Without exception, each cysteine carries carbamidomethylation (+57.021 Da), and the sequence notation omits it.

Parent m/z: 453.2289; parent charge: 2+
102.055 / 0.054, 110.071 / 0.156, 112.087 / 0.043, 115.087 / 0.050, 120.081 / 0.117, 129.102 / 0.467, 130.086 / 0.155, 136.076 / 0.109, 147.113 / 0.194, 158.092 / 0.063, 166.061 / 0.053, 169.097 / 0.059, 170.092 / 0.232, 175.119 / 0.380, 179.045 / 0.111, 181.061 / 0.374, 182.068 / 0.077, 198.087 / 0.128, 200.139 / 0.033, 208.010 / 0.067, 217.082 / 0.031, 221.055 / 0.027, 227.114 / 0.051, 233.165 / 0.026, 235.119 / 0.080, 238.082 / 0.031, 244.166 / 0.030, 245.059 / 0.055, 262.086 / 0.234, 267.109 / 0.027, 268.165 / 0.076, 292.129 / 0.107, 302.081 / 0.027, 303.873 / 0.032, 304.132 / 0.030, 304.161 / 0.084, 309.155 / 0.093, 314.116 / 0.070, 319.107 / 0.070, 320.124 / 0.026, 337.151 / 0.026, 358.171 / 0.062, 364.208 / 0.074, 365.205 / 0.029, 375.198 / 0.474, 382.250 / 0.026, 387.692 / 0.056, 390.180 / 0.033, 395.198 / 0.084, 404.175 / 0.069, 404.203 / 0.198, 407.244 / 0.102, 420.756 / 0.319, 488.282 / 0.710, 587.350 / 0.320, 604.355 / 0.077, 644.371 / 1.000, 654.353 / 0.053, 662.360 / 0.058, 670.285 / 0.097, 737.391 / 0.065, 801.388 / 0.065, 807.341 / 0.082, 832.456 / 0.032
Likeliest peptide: NM[Oxidation]GVIAER
Chance of being right: 99%
Formula: C36H64N12O13S | Calculated monoisotopic mass: 904.4437 Da | Species: Homo sapiens | Measured neutral mass: 904.443 Da
Fragment annotation:
102.055 / 0.054 (imm(E)), 110.071 / 0.156 (unassigned), 112.087 / 0.043 (imm(R-NH3)), 115.087 / 0.050 (unassigned), 120.081 / 0.117 (unassigned), 129.102 / 0.467 (unassigned), 130.086 / 0.155 (unassigned), 136.076 / 0.109 (unassigned), 147.113 / 0.194 (unassigned), 158.092 / 0.063 (y1-NH3), 166.061 / 0.053 (unassigned), 169.097 / 0.059 (unassigned), 170.092 / 0.232 (unassigned), 175.119 / 0.380 (y1), 179.045 / 0.111 (unassigned), 181.061 / 0.374 (unassigned), 182.068 / 0.077 (unassigned), 198.087 / 0.128 (b2-CH4SO), 200.139 / 0.033 (unassigned), 208.010 / 0.067 (unassigned), 217.082 / 0.031 (unassigned), 221.055 / 0.027 (unassigned), 227.114 / 0.051 (unassigned), 233.165 / 0.026 (unassigned), 235.119 / 0.080 (unassigned), 238.082 / 0.031 (unassigned), 244.166 / 0.030 (unassigned), 245.059 / 0.055 (b2-NH3), 262.086 / 0.234 (b2), 267.109 / 0.027 (unassigned), 268.165 / 0.076 (unassigned), 292.129 / 0.107 (unassigned), 302.081 / 0.027 (b3-NH3), 303.873 / 0.032 (unassigned), 304.132 / 0.030 (M[Oxidation]GV internal), 304.161 / 0.084 (y2), 309.155 / 0.093 (unassigned), 314.116 / 0.070 (unassigned), 319.107 / 0.070 (b3), 320.124 / 0.026 (unassigned), 337.151 / 0.026 (unassigned), 358.171 / 0.062 (y3-NH3), 364.208 / 0.074 (unassigned), 365.205 / 0.029 (unassigned), 375.198 / 0.474 (y3), 382.250 / 0.026 (unassigned), 387.692 / 0.056 (y7-NH3++), 390.180 / 0.033 (unassigned), 395.198 / 0.084 (unassigned), 404.175 / 0.069 (unassigned), 404.203 / 0.198 (unassigned), 407.244 / 0.102 (unassigned), 420.756 / 0.319 (unassigned), 488.282 / 0.710 (y4), 587.350 / 0.320 (y5), 604.355 / 0.077 (unassigned), 644.371 / 1.000 (y6), 654.353 / 0.053 (unassigned), 662.360 / 0.058 (unassigned), 670.285 / 0.097 (unassigned), 737.391 / 0.065 (unassigned), 801.388 / 0.065 (unassigned), 807.341 / 0.082 (unassigned), 832.456 / 0.032 (unassigned)

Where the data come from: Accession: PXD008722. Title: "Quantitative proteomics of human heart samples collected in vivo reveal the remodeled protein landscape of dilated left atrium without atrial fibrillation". The sample originates from Homo sapiens. Experimental condition: material: right atrium biopsy; clinical group: mitral valve regurgitation; fraction: 8. enzyme=trypsin. The instrument was Q Exactive, and the fragmentation method was HCD.